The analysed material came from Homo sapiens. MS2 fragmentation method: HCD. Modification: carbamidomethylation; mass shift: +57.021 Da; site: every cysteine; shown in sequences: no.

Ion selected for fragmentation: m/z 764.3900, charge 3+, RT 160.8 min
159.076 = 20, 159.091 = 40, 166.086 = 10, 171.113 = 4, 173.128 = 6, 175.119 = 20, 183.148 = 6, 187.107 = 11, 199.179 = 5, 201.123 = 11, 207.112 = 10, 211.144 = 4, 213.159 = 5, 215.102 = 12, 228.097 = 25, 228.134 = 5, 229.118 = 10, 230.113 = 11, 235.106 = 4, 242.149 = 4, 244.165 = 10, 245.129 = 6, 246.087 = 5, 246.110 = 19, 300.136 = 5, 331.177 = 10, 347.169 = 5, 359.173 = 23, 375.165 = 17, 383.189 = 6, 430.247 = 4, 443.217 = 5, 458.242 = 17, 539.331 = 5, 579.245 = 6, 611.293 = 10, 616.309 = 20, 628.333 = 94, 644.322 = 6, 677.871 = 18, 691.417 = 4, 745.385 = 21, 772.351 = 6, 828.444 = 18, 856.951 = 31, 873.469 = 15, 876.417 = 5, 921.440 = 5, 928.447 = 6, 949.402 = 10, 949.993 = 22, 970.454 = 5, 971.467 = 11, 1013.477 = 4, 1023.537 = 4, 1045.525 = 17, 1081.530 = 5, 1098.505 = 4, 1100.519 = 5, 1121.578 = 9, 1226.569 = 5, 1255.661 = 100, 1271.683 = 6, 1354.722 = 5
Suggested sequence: SASFWGGMLVPIGDKPSSIADR
Probability: 99%
Other possibilities: none
Molecular formula: C102H159N27O31S | Calculated monoisotopic mass: 2290.1416 Da | Cleavages seen: 11 of 21 | Protein: Sorting and assembly machinery component 50 homolog (SAMM50, Q9Y512) | Species: Homo sapiens | Neutral mass: 2290.148 Da | Order taken from the database: S1-A2, G7-L9, P11-I12, G13-D14, P16-D21
Fragment assignments: 159.076 b2, 159.091 immonium W, 171.113 internal IG, 173.128 internal SI-CO, 175.119 y1, 183.148 internal PI-CO, 201.123 internal SI, 207.112 internal SF-CO, 211.144 internal PI, 213.159 internal LV, 228.097 b3-H2O, 235.106 internal SF, 245.129 internal ML, 246.110 b3, 359.173 internal GGML, 375.165 b4-H2O, 383.189 internal PIGD, 579.245 b5, 628.333 y12++, 677.871 y13++, 745.385 y7, 828.444 y16++, 856.951 y17++, 873.469 y8, 949.993 y18++, 971.467 y9-NH3, 1023.537 y19++, 1045.525 y10, 1255.661 y12, 1354.722 y13